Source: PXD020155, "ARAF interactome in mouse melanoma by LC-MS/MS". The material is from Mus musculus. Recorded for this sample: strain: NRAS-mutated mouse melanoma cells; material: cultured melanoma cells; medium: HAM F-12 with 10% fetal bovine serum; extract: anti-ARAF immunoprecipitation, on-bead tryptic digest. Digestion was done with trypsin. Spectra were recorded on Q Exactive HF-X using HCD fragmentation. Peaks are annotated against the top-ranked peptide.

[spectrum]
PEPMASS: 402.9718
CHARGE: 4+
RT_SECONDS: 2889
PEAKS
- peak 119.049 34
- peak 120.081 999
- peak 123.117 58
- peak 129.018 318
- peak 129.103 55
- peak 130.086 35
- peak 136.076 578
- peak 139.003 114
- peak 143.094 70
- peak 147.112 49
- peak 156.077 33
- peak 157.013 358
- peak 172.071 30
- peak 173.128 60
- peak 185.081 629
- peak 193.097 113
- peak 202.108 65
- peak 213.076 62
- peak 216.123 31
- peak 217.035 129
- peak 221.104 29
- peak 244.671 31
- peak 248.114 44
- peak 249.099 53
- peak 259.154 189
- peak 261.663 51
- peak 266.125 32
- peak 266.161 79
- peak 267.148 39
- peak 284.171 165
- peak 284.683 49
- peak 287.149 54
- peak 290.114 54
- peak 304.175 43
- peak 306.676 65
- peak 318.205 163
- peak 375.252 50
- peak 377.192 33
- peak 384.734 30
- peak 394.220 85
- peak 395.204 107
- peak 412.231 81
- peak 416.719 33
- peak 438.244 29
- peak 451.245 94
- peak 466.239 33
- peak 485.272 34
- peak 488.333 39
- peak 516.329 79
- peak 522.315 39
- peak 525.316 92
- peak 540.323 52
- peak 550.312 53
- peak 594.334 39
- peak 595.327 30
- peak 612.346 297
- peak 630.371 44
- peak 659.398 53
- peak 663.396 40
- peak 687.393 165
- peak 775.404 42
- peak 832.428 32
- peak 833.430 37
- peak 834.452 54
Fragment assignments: 147.112 is y1, 284.171 is y2, 412.231 is y3, 525.316 is y4, 612.346 is y5, 306.676 is y5²⁺, 775.404 is y6, 832.428 is y7, 416.719 is y7²⁺, 451.245 is b3, 550.312 is b4, 663.396 is b5, 834.452 is b7, 129.103 is y1-H2O, 130.086 is y1-NH3, 266.161 is y2-H2O, 394.220 is y3-H2O, 395.204 is y3-NH3, 594.334 is y5-H2O, 267.148 is a2, 522.315 is a4, 172.071 is int NG, 266.125 is int QH, 304.175 is int FR, 466.239 is int SLQH, 516.329 is int FRVL, 120.081 is F immonium, 136.076 is Y immonium
Top candidate: FFRVLNGYSLQHK (prob. 99%)
Theoretical neutral mass: 1607.8572 Da; Error: +0.5 ppm; Bond coverage: 10 of 12; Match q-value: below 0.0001; Observed mass: 1607.858 Da; Order taken from the database: F1-R3